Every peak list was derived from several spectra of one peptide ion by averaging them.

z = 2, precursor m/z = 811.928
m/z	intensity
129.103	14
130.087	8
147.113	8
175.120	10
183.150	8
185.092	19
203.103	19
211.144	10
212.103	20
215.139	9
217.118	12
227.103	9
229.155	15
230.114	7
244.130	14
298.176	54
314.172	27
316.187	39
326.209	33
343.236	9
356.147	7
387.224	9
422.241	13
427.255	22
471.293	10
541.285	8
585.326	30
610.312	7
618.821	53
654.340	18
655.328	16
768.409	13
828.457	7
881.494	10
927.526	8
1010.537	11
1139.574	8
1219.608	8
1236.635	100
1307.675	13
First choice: TTLAPEELLNHTQR
Certainty: 99%
Modified residues: none; Theoretical neutral mass: 1621.8424 Da; Share of listed intensity explained: 63%; Cleavages seen: 10 of 13
Annotation:
129.103	14	n/a
130.087	8	n/a
147.113	8	n/a
175.120	10	y1
183.150	8	n/a
185.092	19	b2-H2O
203.103	19	b2
211.144	10	n/a
212.103	20	int. TQ-H2O
215.139	9	int. TL
217.118	12	n/a
227.103	9	int. PE
229.155	15	n/a
230.114	7	int. TQ
244.130	14	n/a
298.176	54	b3-H2O
314.172	27	n/a
316.187	39	b3
326.209	33	n/a
343.236	9	n/a
356.147	7	int. PEE
387.224	9	b4
422.241	13	n/a
427.255	22	n/a
471.293	10	n/a
541.285	8	y4
585.326	30	n/a
610.312	7	n/a
618.821	53	y10(2+)
654.340	18	y11(2+)
655.328	16	y5
768.409	13	y6
828.457	7	n/a
881.494	10	y7
927.526	8	n/a
1010.537	11	y8
1139.574	8	y9
1219.608	8	n/a
1236.635	100	y10
1307.675	13	y11

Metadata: Species of origin: Escherichia coli. Precursors were fragmented using HCD.